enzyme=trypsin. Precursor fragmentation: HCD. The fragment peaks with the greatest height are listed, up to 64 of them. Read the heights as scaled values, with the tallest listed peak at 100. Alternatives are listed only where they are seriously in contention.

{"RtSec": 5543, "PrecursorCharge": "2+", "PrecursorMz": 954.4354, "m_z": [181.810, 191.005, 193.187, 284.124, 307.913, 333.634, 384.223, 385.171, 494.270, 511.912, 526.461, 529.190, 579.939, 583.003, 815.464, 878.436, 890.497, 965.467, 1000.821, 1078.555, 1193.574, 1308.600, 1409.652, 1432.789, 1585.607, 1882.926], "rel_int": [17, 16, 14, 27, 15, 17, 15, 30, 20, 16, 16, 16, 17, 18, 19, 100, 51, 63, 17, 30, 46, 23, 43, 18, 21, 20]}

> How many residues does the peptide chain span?
The peptide has 18 residues.

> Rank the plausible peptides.
PGETNTDDLSPASEAFTR
Reliability: very strong

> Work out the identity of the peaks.
494.270 -> y4+; 878.436 -> y8+; 965.467 -> y9+; 1078.555 -> y10+; 1193.574 -> y11+; 1308.600 -> y12+; 1409.652 -> y13+; 284.124 -> b3+; 385.171 -> b4+

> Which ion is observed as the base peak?
For m/z 878.436, the assignment is y8+: the last 8 residues (PASEAFTR), charge 1+.

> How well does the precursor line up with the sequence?
Theory gives m/z 954.4345; the error is then +0.9 ppm.